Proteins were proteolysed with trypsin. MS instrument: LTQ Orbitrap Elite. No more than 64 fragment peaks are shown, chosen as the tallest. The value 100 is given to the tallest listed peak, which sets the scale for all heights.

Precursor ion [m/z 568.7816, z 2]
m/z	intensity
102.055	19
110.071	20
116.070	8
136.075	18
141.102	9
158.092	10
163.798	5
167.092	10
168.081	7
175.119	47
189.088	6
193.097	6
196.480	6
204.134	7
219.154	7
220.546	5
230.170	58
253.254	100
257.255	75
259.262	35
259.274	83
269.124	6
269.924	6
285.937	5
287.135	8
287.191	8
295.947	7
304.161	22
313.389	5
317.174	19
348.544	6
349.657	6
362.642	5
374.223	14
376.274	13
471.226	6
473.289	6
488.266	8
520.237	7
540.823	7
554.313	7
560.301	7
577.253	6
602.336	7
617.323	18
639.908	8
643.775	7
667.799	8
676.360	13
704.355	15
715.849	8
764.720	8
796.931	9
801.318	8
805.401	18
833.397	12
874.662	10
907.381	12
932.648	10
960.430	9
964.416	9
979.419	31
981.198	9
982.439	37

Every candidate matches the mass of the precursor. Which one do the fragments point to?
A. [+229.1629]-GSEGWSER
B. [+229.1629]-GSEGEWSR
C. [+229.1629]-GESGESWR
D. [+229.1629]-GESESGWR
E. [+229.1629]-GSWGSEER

(E)

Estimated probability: 0.99
Marked peaks: 102.055 (E immonium), 158.092 (y1-NH3), 175.119 (y1), 230.170 (intact tag), 287.135 (y2-NH3), 287.191 (b1), 304.161 (y2), 374.223 (b2), 520.237 (y4), 560.301 (b3), 577.253 (y5), 617.323 (b4), 676.360 (a5), 704.355 (b5), 805.401 (a6), 833.397 (b6)